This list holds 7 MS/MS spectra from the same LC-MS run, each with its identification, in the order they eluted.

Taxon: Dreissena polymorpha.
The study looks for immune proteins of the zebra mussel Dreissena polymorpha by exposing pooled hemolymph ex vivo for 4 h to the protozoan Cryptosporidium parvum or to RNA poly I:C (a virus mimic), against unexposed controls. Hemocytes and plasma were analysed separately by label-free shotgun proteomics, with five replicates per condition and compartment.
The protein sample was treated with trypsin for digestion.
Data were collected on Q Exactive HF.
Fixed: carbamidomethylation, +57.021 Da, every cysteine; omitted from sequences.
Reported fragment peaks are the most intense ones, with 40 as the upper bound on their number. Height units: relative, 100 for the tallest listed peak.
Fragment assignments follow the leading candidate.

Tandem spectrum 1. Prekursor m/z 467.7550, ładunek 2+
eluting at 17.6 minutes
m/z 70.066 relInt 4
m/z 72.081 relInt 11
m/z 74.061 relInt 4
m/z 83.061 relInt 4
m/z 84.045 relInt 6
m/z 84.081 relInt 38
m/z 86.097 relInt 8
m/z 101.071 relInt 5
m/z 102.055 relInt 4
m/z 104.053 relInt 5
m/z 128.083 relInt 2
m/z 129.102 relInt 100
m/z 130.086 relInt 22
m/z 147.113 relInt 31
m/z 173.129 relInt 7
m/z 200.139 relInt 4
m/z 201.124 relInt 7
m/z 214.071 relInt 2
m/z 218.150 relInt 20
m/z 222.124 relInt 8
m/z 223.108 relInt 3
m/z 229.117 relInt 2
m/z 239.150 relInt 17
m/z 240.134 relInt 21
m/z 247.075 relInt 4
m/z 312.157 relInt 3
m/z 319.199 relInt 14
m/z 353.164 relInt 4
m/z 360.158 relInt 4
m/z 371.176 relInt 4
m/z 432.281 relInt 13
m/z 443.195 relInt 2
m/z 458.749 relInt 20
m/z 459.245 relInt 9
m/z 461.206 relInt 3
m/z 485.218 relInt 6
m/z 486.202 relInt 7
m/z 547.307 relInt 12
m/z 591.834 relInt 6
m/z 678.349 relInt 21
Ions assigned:
74.061 immonium T
84.045 immonium Q-NH3
84.081 immonium K-NH3
86.097 immonium L/I
101.071 a1
104.053 immonium M
129.102 y1-H2O
130.086 y1-NH3
147.113 y1
200.139 y2-H2O
201.124 y2-NH3
218.150 y2
229.117 internal-DL
239.150 b2-H2O
240.134 b2-NH3
247.075 internal-MD
319.199 y3
360.158 internal-MDL
371.176 b3-NH3
432.281 y4
458.749 precursor-H2O++
459.245 precursor-NH3++
461.206 internal-MDLT
485.218 b4-H2O
486.202 b4-NH3
547.307 y5
678.349 y6
Best hit: QKMDLTAK
Assignment confidence: 0.99
Mass error: +0.1 ppm | Explained intensity: 87% | Order not fixed by the main ion series: Q1-K2

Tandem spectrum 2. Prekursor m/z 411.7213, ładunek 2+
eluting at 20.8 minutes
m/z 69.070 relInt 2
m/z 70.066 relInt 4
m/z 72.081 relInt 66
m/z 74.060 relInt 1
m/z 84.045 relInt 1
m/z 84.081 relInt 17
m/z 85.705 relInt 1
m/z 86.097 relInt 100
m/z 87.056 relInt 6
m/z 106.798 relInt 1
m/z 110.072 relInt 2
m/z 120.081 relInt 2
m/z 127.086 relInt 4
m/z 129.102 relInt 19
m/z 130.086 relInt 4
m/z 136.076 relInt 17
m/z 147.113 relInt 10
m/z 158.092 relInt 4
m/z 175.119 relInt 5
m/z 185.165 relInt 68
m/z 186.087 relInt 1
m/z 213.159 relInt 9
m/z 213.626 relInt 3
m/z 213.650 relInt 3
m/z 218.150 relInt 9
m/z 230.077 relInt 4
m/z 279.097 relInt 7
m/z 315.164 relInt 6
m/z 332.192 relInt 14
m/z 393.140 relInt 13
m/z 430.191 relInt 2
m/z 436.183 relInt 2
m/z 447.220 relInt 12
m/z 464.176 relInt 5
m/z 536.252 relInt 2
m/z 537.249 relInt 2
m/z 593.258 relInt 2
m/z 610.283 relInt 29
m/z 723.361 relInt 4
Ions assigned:
72.081 immonium V
84.081 immonium K-NH3
86.097 immonium L/I
87.056 immonium N
129.102 y1-H2O
130.086 y1-NH3
136.076 immonium Y
147.113 y1
158.092 internal-NA-CO
185.165 a2
186.087 internal-NA
213.159 b2
218.150 y2
230.077 internal-DN
279.097 internal-YD
315.164 y3-NH3
332.192 y3
393.140 internal-YDN
430.191 y4-NH3
447.220 y4
464.176 internal-YDNA
593.258 y5-NH3
610.283 y5
723.361 y6
Best hit: VIYDNAK
Assignment confidence: 0.99
Mass error: -0.3 ppm | Explained intensity: 92% | Order not fixed by the main ion series: none

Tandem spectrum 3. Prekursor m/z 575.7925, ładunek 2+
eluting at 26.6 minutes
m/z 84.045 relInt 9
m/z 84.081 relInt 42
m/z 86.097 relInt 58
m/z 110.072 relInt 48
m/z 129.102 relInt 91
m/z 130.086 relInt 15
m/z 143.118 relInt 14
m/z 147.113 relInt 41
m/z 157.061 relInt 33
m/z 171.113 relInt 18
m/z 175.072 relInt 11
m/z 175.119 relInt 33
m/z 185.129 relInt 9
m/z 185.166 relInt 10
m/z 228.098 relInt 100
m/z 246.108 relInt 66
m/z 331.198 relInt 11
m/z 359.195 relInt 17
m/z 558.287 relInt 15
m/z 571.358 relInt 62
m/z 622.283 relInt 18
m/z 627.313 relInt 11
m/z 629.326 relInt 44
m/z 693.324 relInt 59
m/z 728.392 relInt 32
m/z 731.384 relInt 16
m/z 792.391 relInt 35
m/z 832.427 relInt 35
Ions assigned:
84.045 immonium E-H2O
84.081 immonium K-NH3
86.097 immonium L/I
129.102 y1-H2O
130.086 y1-NH3
143.118 internal-VA-CO
147.113 y1
157.061 b2-H2O
171.113 internal-VA
175.072 b2
185.129 internal-AL
228.098 b3-H2O
246.108 b3
331.198 a4
359.195 b4
558.287 y5-CH4SO
622.283 y5
629.326 y6-CH4SO
693.324 y6
728.392 y7-CH4SO
792.391 y7
Best hit: SSALVAAM(+15.99)EQK
Assignment confidence: 0.99
Mass error: +0.4 ppm | Explained intensity: 77% | Order not fixed by the main ion series: A7-Q10

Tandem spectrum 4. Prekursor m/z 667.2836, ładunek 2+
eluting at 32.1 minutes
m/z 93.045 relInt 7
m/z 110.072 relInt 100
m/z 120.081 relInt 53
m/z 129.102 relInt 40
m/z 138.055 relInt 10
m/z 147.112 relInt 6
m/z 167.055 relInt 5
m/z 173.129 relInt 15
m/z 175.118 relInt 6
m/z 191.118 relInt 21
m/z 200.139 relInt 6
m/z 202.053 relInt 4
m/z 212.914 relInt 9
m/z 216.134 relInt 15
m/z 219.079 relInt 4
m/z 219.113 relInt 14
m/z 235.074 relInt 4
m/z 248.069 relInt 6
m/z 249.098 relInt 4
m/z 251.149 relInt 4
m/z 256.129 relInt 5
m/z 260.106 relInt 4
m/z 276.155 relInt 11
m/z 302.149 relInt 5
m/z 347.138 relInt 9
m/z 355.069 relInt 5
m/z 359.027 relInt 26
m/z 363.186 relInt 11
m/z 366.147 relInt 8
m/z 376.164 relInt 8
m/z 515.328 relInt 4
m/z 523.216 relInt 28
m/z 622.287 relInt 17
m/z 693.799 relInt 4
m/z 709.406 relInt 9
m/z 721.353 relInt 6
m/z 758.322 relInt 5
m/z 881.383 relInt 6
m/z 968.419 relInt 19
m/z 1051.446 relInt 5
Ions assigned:
120.081 immonium F
191.118 a2
219.113 b2
276.155 y2
302.149 b3-CH4SO
347.138 internal-SCV
363.186 y3
366.147 b3
376.164 internal-CSK
523.216 y4
622.287 y5
721.353 y6
881.383 y7
968.419 y8
1051.446 y9-CH4SO
Best hit: FAM(+15.99)SCVVCSKE
Assignment confidence: 0.99
Mass error: +1.1 ppm | Explained intensity: 42% | Order not fixed by the main ion series: F1-A2, K10-E11

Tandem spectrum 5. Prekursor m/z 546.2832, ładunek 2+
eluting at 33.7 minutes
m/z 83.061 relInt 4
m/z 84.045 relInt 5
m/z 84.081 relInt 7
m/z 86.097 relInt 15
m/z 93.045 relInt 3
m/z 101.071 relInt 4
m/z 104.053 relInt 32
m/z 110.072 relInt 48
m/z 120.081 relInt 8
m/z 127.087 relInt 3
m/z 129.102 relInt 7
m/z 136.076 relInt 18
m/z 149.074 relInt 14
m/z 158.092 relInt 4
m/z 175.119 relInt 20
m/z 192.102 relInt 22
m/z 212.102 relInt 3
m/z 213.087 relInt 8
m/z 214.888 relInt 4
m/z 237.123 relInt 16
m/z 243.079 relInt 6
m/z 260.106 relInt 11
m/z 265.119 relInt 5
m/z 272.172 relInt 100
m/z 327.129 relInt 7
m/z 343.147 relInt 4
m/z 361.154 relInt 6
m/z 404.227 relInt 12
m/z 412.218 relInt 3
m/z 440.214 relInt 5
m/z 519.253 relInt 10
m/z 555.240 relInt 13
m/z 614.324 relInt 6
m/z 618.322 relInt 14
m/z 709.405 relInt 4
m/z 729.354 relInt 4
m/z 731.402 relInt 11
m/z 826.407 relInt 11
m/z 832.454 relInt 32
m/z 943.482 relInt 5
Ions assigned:
84.045 immonium Q-NH3
86.097 immonium L/I
101.071 immonium Q
104.053 immonium M
158.092 y1-NH3
175.119 y1
243.079 b2-NH3
260.106 b2
343.147 b3-H2O
361.154 b3
404.227 y3
519.253 y4
618.322 y5
731.402 y6
832.454 y7
943.482 y8-NH3
Best hit: MQTLVDQTR
Assignment confidence: 0.90
Mass error: +7.1 ppm | Explained intensity: 37% | Order not fixed by the main ion series: M1-Q2, Q7-T8

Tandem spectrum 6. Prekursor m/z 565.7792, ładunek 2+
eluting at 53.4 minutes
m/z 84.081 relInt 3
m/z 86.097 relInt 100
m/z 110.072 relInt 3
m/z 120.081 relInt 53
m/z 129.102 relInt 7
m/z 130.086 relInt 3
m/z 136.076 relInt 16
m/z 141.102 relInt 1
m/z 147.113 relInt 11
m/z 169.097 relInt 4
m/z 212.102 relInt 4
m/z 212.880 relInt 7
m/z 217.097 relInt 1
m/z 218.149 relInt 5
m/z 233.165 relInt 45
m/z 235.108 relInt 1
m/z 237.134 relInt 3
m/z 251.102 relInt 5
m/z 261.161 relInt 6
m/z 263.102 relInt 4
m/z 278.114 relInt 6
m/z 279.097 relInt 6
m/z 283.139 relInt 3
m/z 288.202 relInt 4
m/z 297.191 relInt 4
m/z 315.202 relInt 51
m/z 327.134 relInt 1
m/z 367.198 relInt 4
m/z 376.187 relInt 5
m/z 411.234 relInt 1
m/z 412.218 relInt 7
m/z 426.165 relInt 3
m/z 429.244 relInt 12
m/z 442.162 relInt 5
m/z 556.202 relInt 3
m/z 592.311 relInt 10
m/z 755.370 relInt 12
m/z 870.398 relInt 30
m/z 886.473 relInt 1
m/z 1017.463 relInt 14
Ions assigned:
84.081 immonium K-NH3
86.097 immonium L/I
120.081 immonium F
129.102 y1-H2O
130.086 y1-NH3
136.076 immonium Y
141.102 internal-PA-CO
147.113 y1
169.097 internal-PA
212.102 internal-NP
218.149 y2
233.165 a2
235.108 internal-FD-CO
251.102 internal-DY-CO
261.161 b2
263.102 internal-FD
278.114 internal-YN
279.097 internal-DY
283.139 internal-NPA
297.191 y3-H2O
315.202 y3
327.134 internal-YY
376.187 b3
411.234 y4-H2O
412.218 y4-NH3
426.165 internal-FDY
429.244 y4
442.162 internal-DYY
556.202 internal-DYYN
592.311 y5
755.370 y6
870.398 y7
1017.463 y8
Best hit: IFDYYNPAK
Assignment confidence: 0.99
Mass error: -0.5 ppm | Explained intensity: 95% | Order not fixed by the main ion series: none

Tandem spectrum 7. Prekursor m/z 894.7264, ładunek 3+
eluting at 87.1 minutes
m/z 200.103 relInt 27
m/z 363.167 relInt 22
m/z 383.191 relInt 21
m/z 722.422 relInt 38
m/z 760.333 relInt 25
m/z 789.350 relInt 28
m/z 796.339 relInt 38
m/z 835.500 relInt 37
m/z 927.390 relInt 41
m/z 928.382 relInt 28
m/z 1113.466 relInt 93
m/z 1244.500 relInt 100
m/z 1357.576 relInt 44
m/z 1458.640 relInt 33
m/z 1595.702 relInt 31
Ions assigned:
200.103 b2
363.167 b3
789.350 y12-H2O++
796.339 y6
927.390 y7
1113.466 y8
1244.500 y9
1357.576 y10
1458.640 y11
1595.702 y12
Best hit: QAYLGEDFYHTIMWMEEAYER
Assignment confidence: 0.90
Mass error: +0.3 ppm | Explained intensity: 75% | Order not fixed by the main ion series: Q1-A2, L4-Y9, E16-R21